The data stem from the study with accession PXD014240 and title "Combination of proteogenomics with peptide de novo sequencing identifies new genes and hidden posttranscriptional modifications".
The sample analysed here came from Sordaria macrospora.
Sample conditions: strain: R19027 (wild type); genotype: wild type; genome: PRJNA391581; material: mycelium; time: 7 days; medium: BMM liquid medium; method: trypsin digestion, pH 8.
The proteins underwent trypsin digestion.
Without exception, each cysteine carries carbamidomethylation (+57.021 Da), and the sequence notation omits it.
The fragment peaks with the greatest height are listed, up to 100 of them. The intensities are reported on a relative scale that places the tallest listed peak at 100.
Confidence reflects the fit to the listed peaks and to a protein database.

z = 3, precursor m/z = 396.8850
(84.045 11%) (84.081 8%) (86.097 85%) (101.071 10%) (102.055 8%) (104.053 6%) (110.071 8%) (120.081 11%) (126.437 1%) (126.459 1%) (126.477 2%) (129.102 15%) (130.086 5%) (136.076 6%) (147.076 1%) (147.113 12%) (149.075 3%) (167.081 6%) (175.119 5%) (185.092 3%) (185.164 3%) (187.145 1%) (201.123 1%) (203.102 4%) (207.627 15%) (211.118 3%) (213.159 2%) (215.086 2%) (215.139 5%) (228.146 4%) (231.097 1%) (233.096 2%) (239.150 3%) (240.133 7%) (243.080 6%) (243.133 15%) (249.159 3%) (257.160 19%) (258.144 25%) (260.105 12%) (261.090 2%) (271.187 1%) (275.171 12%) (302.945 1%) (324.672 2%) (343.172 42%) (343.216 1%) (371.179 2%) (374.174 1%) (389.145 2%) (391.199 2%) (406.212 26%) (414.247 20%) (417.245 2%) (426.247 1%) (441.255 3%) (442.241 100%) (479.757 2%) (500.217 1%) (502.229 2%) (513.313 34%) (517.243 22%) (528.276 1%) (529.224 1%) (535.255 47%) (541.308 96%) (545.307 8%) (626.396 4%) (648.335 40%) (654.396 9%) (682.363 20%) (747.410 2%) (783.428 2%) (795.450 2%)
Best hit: ARDVVIEMQK
Confidence: confident
PTMs: none
Elemental formula: C50H89N15O16S
Calculated mass: 1187.6332 Da
Precursor error: -0.1 ppm
Intensity explained: 84%
Bond coverage: 8 of 9
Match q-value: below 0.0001
Observed mass: 1187.633 Da
Stretches of unproven order: A1-R2
Fragment ions: 147.113 is y(1), 275.171 is y(2), 406.212 is y(3), 535.255 is y(4), 648.335 is y(5), 324.672 is y(5)++, 747.410 is y(6), 228.146 is b(2), 343.172 is b(3), 442.241 is b(4), 541.308 is b(5), 654.396 is b(6), 783.428 is b(7), 129.102 is y(1)-H2O, 130.086 is y(1)-NH3, 257.160 is y(2)-H2O, 258.144 is y(2)-NH3, 517.243 is y(4)-H2O, 211.118 is b(2)-NH3, 414.247 is a(4), 513.313 is a(5), 626.396 is a(6), 185.164 is int. VI-CO, 213.159 is int. VI, 215.139 is int. IE-CO, 233.096 is int. EM-CO, 243.080 is int. EM-H2O, 243.133 is int. IE, 260.105 is int. MQ, 261.090 is int. EM, 374.174 is int. IEM, 502.229 is int. IEMQ, 84.045 is E-H2O immonium, 84.081 is K-NH3 immonium, 86.097 is L/I immonium, 101.071 is Q immonium, 102.055 is E immonium, 104.053 is M immonium